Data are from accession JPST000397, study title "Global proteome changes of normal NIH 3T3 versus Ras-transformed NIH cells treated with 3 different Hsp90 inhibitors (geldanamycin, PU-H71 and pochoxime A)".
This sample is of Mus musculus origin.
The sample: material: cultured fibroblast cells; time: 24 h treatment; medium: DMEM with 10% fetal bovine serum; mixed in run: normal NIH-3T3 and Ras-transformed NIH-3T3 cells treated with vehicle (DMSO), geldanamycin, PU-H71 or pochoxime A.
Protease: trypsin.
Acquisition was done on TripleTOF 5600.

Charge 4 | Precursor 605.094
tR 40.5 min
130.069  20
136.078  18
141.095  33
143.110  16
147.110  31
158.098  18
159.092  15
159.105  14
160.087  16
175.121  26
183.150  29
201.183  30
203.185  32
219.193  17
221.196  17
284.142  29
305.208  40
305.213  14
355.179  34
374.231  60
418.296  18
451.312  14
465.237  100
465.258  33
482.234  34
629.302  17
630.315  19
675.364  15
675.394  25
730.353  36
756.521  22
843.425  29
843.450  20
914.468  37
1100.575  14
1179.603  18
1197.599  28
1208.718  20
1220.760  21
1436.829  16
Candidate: (+304.21)-C(+57.02)PLLK(+304.21)PWALTFSYGR
Assignment confidence: 0.99
Close rivals: none found
PTMs: an iTRAQ 8-plex tag on the N-terminus, carbamidomethylation on C1 and an iTRAQ 8-plex tag on K5
Elemental formula: C100[13C]14H177N27[15N]2O26S
Calculated monoisotopic mass: 2416.3551 Da
Intensity explained: 38%
Bond coverage: 8 of 14
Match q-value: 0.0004
Precursor neutral mass: 2416.347 Da
Annotated peaks: 465.237 (b1), 914.468 (y8), 730.353 (y6), 482.234 (y4), 843.425 (y7), 1197.599 (y10), 175.121 (y1), 756.521 (internal-PLLK(+304.21)), 1220.760 (b5), 1179.603 (y10-H2O), 629.302 (y5), 159.092 (immonium W), 305.213 (whole tag)